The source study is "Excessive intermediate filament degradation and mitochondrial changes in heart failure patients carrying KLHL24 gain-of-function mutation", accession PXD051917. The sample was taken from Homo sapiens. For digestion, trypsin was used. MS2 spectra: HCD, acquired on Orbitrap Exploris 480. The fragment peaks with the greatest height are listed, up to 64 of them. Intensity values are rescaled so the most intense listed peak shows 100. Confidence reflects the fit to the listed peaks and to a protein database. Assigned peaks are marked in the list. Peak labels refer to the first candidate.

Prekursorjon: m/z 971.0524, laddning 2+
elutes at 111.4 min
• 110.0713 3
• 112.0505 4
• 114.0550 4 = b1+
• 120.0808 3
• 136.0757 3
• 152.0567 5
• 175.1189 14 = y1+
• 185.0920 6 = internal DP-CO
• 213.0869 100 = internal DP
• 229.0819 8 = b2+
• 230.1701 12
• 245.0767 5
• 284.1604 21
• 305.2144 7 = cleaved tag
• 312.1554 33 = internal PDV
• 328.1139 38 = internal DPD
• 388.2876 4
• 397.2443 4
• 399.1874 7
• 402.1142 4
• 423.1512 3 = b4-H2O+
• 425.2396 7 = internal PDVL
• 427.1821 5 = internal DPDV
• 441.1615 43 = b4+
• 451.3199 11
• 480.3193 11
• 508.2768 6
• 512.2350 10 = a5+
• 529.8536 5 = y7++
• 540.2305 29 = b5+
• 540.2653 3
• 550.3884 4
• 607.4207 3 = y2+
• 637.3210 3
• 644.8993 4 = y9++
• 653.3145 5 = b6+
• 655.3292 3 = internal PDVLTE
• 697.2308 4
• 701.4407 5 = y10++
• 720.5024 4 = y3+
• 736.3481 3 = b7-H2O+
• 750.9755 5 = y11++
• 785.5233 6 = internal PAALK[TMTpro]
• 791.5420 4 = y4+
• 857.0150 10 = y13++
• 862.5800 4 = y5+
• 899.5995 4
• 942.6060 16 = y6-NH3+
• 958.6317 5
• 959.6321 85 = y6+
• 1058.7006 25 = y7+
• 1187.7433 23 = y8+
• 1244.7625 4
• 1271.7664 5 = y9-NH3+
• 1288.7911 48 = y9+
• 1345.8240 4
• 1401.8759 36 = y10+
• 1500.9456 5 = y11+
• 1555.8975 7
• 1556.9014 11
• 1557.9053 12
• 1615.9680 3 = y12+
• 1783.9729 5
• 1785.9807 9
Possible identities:
  [Acetyl]-ADPDVLTEVPAALK[TMTpro]R | 0.99
Calculated monoisotopic mass: 1940.0903 Da; Precursor error: -0.0 ppm; Explained intensity: 78%; Backbone bonds with an ion: 14 of 14; Species: Homo sapiens; Measured neutral mass: 1940.090 Da